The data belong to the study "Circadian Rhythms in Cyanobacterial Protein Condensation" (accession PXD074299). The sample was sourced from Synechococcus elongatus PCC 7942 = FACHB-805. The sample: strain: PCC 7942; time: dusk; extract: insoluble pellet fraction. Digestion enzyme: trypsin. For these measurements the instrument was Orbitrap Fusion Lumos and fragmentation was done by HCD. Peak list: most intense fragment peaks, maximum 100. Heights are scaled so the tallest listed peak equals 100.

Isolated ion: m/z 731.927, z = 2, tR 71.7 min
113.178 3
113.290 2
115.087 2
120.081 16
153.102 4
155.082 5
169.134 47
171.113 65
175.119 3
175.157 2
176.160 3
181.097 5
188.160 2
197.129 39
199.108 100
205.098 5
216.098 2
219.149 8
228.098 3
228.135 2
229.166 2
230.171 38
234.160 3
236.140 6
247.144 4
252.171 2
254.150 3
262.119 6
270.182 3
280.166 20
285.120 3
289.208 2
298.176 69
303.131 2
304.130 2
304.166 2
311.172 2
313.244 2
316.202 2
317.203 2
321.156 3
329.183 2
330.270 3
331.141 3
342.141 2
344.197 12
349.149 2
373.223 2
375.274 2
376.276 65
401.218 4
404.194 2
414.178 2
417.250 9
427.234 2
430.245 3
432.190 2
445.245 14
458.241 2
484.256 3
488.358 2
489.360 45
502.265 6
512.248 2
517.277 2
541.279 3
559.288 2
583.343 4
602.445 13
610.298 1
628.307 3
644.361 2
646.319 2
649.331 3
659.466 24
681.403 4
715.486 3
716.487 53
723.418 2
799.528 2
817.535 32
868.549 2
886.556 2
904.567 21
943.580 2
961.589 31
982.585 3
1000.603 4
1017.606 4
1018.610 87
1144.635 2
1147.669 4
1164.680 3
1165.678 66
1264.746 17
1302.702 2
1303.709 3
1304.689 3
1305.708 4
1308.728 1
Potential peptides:
1. TPVFGGSTGGLLK(+229.16)	99%
Modified residues: a TMT 6/10/11-plex tag on K13; Chemical formula: C64[13C]4H112N15[15N]O19; Monoisotopic mass: 1461.8394 Da; Share of listed intensity explained: 89%; Precursor neutral mass: 1461.839 Da; Order not shown by the fragments: none
Fragment ions: imm(F) = 120.081, internal-PV-CO = 169.134, a2+ = 171.113, b2-H2O+ = 181.097, internal-PV = 197.129, b2+ = 199.108, internal-FG = 205.098, internal-TGG = 216.098, internal-VF-CO = 219.149, internal-GGL = 228.135, intact tag = 230.171, internal-VF = 247.144, internal-FGG = 262.119, a3+ = 270.182, b3-H2O+ = 280.166, b3+ = 298.176, internal-GGST = 303.131, internal-VFG = 304.166, internal-TGGL = 329.183, internal-PVF = 344.197, internal-FGGS = 349.149, y1+ = 376.276, internal-PVFG = 401.218, a4+ = 417.250, b4-H2O+ = 427.234, b4+ = 445.245, internal-PVFGG = 458.241, b5-H2O+ = 484.256, y2+ = 489.360, b5+ = 502.265, b6-H2O+ = 541.279, b6+ = 559.288, y10++ = 583.343, y3+ = 602.445, b7-H2O+ = 628.307, b7+ = 646.319, y4+ = 659.466, y12++ = 681.403, y5+ = 716.487, prec-NH3++ = 723.418, y6-H2O+ = 799.528, y6+ = 817.535, y7-H2O+ = 886.556, y7+ = 904.567, y8-H2O+ = 943.580, y8+ = 961.589, y9-H2O+ = 1000.603, y9+ = 1018.610, y10-H2O+ = 1147.669, y10+ = 1165.678, y11+ = 1264.746